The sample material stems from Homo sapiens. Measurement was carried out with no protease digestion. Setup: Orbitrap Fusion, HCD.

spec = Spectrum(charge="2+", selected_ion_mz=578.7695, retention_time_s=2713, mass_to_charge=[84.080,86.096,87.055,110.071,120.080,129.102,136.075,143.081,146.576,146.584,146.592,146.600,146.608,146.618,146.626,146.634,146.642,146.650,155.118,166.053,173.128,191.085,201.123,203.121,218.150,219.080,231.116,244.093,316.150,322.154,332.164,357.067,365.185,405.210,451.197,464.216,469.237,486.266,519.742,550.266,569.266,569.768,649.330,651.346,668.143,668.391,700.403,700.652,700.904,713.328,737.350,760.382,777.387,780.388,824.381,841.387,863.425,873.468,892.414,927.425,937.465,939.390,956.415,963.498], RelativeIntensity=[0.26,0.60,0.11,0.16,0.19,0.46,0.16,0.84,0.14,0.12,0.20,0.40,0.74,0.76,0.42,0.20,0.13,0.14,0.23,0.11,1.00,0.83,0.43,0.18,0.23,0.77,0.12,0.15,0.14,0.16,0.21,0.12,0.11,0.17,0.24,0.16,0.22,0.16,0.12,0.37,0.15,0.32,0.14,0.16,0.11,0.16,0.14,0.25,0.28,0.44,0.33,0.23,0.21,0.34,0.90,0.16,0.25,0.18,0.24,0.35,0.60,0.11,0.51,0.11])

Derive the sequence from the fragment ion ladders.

Precursor: m/z 578.7695; charge: 2+; neutral mass: 1155.524 Da.

y series, read from the C-terminus, beginning at water plus a proton (19.018):
y1 166.053: +147.035 = M(+15.99)
y2 322.154: +156.101 = R
y3 451.197: +129.043 = E
y4 550.266: +99.069 = V
y5 713.328: +163.062 = Y
y6 841.387: +128.059 = Q
y7 956.415: +115.028 = D
Last y -> MH+ (whole peptide): 200.12 = a gap consistent with L/I + S, or T + V

Beginning at a proton (1.007), read the b ions from the N-terminus:
b2 201.123: +200.116 = a gap consistent with L/I + S, or T + V
b3 316.150: +115.027 = D

From these steps alone: (200.116 Da)DQYVERM[Oxidation].

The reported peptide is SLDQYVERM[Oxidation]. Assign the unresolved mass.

Gap 200.116 -> SL (200.116)
The whole peptide comes to 1155.523 Da, against 1155.524 measured.

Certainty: almost certain, 99%
Annotated peaks: [(173.128, "a2"), (86.096, "imm(L/I)"), (956.415, "y7"), (713.328, "y5"), (201.123, "b2"), (550.266, "y4"), (569.768, "parent-H2O++"), (892.414, "y7-CH4SO"), (451.197, "y3"), (777.387, "y6-CH4SO"), (486.266, "y4-CH4SO"), (136.075, "imm(Y)"), (322.154, "y2"), (841.387, "y6"), (316.150, "b3"), (649.330, "y5-CH4SO"), (939.390, "y7-NH3"), (166.053, "y1")]
Likely co-fragmented peptide: SMLSGSDLM[Oxidation]KA, charge 2, m/z 578.27; its peaks: y2 218.150, b2 219.080, b3 332.164, y3 365.185, y7 737.350, y8 824.381, y9 937.465